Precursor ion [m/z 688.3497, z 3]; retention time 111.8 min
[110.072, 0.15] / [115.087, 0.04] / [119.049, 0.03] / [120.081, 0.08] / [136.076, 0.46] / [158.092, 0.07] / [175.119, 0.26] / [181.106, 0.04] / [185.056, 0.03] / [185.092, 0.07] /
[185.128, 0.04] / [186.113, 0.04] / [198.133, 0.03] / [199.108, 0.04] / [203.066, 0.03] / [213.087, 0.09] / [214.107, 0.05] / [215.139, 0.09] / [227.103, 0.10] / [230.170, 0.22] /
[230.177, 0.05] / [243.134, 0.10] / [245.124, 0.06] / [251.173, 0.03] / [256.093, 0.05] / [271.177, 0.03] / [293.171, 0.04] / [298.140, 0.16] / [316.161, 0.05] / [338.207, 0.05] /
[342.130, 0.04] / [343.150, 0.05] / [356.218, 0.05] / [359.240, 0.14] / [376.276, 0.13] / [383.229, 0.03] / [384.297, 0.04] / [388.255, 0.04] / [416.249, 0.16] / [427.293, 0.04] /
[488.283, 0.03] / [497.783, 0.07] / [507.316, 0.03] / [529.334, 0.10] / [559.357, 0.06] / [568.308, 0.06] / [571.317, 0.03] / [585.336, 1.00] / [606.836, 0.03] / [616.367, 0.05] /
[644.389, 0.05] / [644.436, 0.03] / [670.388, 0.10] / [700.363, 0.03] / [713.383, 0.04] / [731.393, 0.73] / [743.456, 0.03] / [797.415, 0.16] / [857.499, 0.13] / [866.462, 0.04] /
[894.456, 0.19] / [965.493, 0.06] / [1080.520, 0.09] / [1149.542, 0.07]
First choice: [TMT6plex]-WISDYADSVPDPEALR [almost certain]
Mods: a TMT 6/10/11-plex tag on the N-terminus
Monoisotopic mass: 2062.0210 Da
Explained intensity: 72%
Bond coverage: 13 of 15
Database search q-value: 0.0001
Source protein: Ribosomal RNA-processing protein 7 homolog A (RRP7A, Q9Y3A4)
Species: Homo sapiens
Neutral mass: 2062.027 Da
Order taken from the database: S8-V9, A14-L15
Fragment ions:
[110.072, 0.15] [n/a] / [115.087, 0.04] [n/a] / [119.049, 0.03] [n/a] / [120.081, 0.08] [n/a] / [136.076, 0.46] [immonium Y] / [158.092, 0.07] [y1-NH3] / [175.119, 0.26] [y1] / [181.106, 0.04] [n/a] / [185.056, 0.03] [int. SD-H2O] / [185.092, 0.07] [int. PD-CO] /
[185.128, 0.04] [int. AL] / [186.113, 0.04] [n/a] / [198.133, 0.03] [n/a] / [199.108, 0.04] [int. PE-CO] / [203.066, 0.03] [int. SD] / [213.087, 0.09] [int. PD] / [214.107, 0.05] [n/a] / [215.139, 0.09] [n/a] / [227.103, 0.10] [int. PE] / [230.170, 0.22] [intact tag] /
[230.177, 0.05] [n/a] / [243.134, 0.10] [n/a] / [245.124, 0.06] [n/a] / [251.173, 0.03] [n/a] / [256.093, 0.05] [n/a] / [271.177, 0.03] [y2-NH3] / [293.171, 0.04] [y5 2+] / [298.140, 0.16] [int. PEA] / [316.161, 0.05] [n/a] / [338.207, 0.05] [n/a] /
[342.130, 0.04] [int. DPE] / [343.150, 0.05] [n/a] / [356.218, 0.05] [n/a] / [359.240, 0.14] [y3] / [376.276, 0.13] [n/a] / [383.229, 0.03] [n/a] / [384.297, 0.04] [n/a] / [388.255, 0.04] [a1] / [416.249, 0.16] [b1] / [427.293, 0.04] [n/a] /
[488.283, 0.03] [y4] / [497.783, 0.07] [n/a] / [507.316, 0.03] [n/a] / [529.334, 0.10] [b2] / [559.357, 0.06] [n/a] / [568.308, 0.06] [y5-NH3] / [571.317, 0.03] [n/a] / [585.336, 1.00] [y5] / [606.836, 0.03] [n/a] / [616.367, 0.05] [b3] /
[644.389, 0.05] [n/a] / [644.436, 0.03] [n/a] / [670.388, 0.10] [n/a] / [700.363, 0.03] [y6] / [713.383, 0.04] [b4-H2O] / [731.393, 0.73] [b4] / [743.456, 0.03] [n/a] / [797.415, 0.16] [y7] / [857.499, 0.13] [n/a] / [866.462, 0.04] [a5] /
[894.456, 0.19] [b5] / [965.493, 0.06] [b6] / [1080.520, 0.09] [b7] / [1149.542, 0.07] [b8-H2O]

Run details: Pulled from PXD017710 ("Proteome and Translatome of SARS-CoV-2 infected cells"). Material from Homo sapiens was analysed. Methanol/chloroform precipitation, urea lysis, LysC/trypsin digestion, C18 SepPak desalting, TMT labelling, pooling, high-pH reversed-phase fractionation (8 fractions); Q Exactive HF. Recorded for this sample: run type: fraction series; material: cells; fraction: 3. The proteins were cleaved with trypsin. The instrument was Q Exactive HF, and the fragmentation method was HCD.